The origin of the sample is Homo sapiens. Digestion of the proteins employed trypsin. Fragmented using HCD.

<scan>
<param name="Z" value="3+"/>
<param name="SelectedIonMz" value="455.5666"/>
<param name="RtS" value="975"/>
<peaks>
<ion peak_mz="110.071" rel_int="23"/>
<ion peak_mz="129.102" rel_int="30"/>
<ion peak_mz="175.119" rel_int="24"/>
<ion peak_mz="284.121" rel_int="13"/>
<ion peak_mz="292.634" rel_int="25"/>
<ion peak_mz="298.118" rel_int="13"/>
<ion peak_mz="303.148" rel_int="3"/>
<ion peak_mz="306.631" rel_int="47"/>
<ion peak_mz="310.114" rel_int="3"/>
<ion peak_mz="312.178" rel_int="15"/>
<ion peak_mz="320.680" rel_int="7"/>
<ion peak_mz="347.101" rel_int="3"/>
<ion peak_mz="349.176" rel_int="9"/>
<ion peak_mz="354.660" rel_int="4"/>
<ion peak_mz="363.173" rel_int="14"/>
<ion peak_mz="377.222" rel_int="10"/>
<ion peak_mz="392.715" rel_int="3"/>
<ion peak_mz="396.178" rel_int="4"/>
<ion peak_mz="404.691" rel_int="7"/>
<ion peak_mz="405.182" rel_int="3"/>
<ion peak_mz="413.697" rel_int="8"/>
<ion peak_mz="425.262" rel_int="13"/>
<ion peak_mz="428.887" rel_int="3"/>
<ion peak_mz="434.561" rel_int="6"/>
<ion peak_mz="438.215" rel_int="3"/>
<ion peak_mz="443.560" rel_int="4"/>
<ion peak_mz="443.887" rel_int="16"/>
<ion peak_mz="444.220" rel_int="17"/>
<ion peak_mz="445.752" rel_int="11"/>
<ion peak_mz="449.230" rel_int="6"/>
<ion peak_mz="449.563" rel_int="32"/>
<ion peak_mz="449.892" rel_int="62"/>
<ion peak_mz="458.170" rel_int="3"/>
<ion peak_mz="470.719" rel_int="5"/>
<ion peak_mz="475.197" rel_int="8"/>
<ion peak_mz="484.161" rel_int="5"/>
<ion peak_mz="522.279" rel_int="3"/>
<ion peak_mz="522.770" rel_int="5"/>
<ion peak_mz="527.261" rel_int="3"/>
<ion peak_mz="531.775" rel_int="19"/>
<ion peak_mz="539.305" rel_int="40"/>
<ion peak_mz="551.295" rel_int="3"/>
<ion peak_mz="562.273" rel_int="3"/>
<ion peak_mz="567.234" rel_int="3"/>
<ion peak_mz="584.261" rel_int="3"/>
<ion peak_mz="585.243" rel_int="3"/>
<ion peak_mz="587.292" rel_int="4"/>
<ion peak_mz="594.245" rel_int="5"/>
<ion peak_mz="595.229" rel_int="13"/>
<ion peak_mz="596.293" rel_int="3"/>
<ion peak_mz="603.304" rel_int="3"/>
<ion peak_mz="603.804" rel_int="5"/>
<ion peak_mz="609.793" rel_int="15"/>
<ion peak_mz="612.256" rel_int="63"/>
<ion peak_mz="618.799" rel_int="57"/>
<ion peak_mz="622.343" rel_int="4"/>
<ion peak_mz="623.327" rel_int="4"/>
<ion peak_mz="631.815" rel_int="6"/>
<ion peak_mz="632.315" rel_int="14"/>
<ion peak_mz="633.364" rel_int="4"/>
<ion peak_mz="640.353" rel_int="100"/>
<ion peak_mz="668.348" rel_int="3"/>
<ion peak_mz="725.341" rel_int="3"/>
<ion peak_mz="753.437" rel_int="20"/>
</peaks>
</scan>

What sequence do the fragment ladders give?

The neutral mass calculated from the precursor m/z 455.5666 and charge 3+ is 1363.678 Da.

We read the y series from the C-terminus, starting from water plus a proton (19.018):
y1 175.119: +156.101 = R
y2 312.178: +137.059 = H
y3 425.262: +113.084 = L/I
y4 539.305: +114.043 = N
y5 640.353: +101.048 = T
y6 753.437: +113.084 = L/I
From the last y ion up to MH+: 611.25 = an unread stretch

b series, N-terminal end first, starting from the mass of a proton (1.007):
b? 303.148: +302.141 = an unread stretch
b? 475.197: +172.049 = possibly D + G
b? 612.256: +137.059 = H
b? 725.341: +113.085 = L/I

Combined: [302.141][172.049]HLTNLHR. These steps give only the mass of each gap. Leu and Ile weigh the same, so both are written L.

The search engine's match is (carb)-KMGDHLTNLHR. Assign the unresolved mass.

- (carb)-KM: calculated 302.141, observed 302.141
- GD: calculated 172.048, observed 172.049
Total: 1363.678 Da calculated, 1363.678 Da from the precursor.

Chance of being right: 99%
Fragment annotation: 175.12: y1, 312.18: y2, 425.26: y3, 539.31: y4, 640.35: y5, 320.68: y5^2+, 753.44: y6, 377.22: y6^2+, 445.75: y7^2+, 531.78: y9^2+, 303.15: b2, 475.20: b4, 612.26: b5, 306.63: b5^2+, 725.34: b6, 363.17: b6^2+, 413.70: b7^2+, 470.72: b8^2+, 527.26: b9^2+, 522.28: y4-NH3, 622.34: y5-H2O, 623.33: y5-NH3, 522.77: y9-H2O^2+, 458.17: b4-NH3, 594.25: b5-H2O, 595.23: b5-NH3, 298.12: b5-NH3^2+, 354.66: b6-NH3^2+, 404.69: b7-H2O^2+, 405.18: b7-NH3^2+, 584.26: a5, 449.56: prec-H2O^3+, 449.89: prec-NH3^3+, 310.11: GDH internal, 110.07: imm H